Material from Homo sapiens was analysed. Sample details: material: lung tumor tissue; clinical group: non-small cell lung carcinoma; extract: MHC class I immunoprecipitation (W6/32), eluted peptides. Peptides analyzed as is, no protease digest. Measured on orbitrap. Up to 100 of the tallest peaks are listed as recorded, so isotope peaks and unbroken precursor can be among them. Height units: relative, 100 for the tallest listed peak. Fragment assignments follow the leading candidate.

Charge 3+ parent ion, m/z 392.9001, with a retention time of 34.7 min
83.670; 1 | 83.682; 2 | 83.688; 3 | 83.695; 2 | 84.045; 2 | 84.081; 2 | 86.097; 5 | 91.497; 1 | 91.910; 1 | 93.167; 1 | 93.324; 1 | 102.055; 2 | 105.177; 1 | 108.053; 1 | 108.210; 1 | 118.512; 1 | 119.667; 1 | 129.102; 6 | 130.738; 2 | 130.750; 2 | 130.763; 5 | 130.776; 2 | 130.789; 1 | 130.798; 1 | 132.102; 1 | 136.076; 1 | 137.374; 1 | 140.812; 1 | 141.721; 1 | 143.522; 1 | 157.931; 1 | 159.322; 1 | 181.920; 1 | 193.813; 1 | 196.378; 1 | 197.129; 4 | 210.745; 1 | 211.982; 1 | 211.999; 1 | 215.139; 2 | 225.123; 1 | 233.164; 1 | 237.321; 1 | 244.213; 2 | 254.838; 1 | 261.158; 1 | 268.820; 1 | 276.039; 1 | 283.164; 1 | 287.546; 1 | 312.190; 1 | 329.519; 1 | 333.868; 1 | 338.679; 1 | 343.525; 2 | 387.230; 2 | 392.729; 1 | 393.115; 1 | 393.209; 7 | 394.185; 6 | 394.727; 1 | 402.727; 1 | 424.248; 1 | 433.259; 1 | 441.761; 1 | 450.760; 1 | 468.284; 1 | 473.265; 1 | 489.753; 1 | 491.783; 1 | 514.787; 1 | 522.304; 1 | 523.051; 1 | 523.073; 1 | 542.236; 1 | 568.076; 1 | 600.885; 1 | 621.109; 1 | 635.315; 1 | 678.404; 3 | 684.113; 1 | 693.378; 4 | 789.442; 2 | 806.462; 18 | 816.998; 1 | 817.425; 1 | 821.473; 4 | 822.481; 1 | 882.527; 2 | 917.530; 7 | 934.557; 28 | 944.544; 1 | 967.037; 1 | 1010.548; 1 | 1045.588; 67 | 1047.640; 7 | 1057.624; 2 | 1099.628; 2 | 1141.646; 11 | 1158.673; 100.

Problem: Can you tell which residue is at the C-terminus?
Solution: Leucine or isoleucine, i.e. L/I.

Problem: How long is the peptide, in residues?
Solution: Number of residues: 9.

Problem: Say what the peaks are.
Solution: y1 132.102; y4 522.304; y5 678.404; y6 806.462; y7 934.557; y7+++ 312.190; y8 1047.640; b7 882.527; b8 1045.588; y3-H2O 433.259; y6-NH3 789.442; y7-NH3 917.530; b2-H2O 225.123; b8-NH3++ 514.787; a1 102.055; a2 215.139; E-H2O immonium 84.045; K-NH3 immonium 84.081; L/I immonium 86.097; Y immonium 136.076

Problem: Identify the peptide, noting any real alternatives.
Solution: ELKQRARYL
Est. probability: 99%